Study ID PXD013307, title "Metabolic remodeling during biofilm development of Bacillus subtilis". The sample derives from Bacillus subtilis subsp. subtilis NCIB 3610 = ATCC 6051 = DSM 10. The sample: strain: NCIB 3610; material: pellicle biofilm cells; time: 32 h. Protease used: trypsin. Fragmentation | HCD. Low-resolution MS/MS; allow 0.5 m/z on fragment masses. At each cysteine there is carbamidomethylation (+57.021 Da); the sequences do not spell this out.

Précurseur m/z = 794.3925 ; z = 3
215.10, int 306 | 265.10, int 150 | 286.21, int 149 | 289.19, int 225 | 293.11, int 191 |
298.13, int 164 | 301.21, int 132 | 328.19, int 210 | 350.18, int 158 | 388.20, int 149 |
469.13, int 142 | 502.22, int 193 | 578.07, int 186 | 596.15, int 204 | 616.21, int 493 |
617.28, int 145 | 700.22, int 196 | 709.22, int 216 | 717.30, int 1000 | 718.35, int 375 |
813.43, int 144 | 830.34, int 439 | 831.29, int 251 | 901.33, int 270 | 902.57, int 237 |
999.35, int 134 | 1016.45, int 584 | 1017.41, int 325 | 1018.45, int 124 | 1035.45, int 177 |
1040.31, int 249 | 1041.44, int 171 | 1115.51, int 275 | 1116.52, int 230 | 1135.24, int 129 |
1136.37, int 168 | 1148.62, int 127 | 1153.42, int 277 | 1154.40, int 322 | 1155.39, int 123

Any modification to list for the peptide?
No, none to report.

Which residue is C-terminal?
Arginine, R.

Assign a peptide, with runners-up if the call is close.
YEGFGPNGSMIIVDALTNNVNR, 99%

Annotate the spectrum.
ion	m/z
y2	289.19
y3	388.20
y4	502.22
y5	616.21
y6	717.30
y7	830.34
y8	901.33
y9	1016.45
y10	1115.51
b2	293.11
b10	1040.31
b11	1153.42
y6-NH3	700.22
y7-NH3	813.43
y9-NH3	999.35
b11-NH3	1136.37
a2	265.10
a4	469.13
y5 M+1	617.28
y6 M+1	718.35
y7 M+1	831.29
y9 M+1	1017.41
b10 M+1	1041.44
y10 M+1	1116.52

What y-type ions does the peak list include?
y2, y3, y4, y5, y6, y7, y8, y9 and y10.